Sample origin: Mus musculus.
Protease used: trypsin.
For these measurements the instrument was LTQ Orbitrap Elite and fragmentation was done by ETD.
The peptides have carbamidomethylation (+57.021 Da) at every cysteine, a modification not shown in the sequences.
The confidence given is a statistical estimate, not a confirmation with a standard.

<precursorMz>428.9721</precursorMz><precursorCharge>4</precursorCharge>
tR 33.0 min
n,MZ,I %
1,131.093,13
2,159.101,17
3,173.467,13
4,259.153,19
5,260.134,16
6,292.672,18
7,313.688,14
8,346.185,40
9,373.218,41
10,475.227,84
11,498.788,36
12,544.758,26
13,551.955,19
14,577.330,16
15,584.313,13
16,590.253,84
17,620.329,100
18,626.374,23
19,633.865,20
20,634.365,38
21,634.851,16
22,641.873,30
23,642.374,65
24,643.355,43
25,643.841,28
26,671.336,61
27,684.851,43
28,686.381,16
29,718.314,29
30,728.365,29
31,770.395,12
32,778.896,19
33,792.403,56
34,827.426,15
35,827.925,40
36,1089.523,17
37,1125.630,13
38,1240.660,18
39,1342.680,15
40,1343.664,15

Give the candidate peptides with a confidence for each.
NQIRPDVRQDESQK
Estimated confidence: 99%
Alternative assignments: nothing close

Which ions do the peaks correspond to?
z1: 131.093
z2: 259.153
c2: 260.134
c5²⁺: 313.688
z3: 346.185
c3: 373.218
z4: 475.227
c8²⁺: 498.788
z9²⁺: 544.758
z5: 590.253
c10²⁺: 620.329
c5: 626.374
z11²⁺: 671.336
c11²⁺: 684.851
z6: 718.314
c12²⁺: 728.365
c13²⁺: 792.403
z9+H: 1089.523

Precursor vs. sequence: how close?
From the calculated m/z, 428.9723, an error of -0.5 ppm follows.

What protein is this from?
Autophagy-related protein 2 homolog B (Atg2b, Q80XK6), residues 2056 to 2069.

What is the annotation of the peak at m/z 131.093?
m/z 131.093 represents z1, namely the last residue (K), charge 1+.